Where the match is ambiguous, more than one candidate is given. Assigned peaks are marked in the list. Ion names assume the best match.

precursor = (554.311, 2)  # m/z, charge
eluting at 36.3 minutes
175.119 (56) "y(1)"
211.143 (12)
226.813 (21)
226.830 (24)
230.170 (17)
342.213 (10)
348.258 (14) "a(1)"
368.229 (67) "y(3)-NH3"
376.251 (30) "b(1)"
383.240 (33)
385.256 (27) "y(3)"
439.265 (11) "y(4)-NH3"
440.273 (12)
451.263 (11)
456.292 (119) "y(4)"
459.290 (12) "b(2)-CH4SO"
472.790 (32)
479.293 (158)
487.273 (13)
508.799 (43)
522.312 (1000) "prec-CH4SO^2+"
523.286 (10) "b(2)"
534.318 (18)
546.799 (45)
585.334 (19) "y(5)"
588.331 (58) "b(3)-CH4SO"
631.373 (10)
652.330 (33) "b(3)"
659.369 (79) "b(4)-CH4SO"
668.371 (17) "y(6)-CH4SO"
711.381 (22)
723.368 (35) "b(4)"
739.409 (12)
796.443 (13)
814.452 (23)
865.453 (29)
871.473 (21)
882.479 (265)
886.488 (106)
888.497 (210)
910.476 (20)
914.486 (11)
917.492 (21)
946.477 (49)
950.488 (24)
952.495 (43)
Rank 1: [TMTpro]-AM[Oxidation]EAPLR
Confidence: 0.90
PTMs: a TMTpro tag on the N-terminus and oxidation on M2 | Molecular formula: C41[13C]7H83N11[15N]2O14S | Monoisotopic mass: 1106.6079 Da | Matched intensity: 54% | Bonds covered: 5 of 6 | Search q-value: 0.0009 | Measured neutral mass: 1106.607 Da | Order taken from the database: P5-L6

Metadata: The proteins had been digested by trypsin. Run on Orbitrap Fusion Lumos.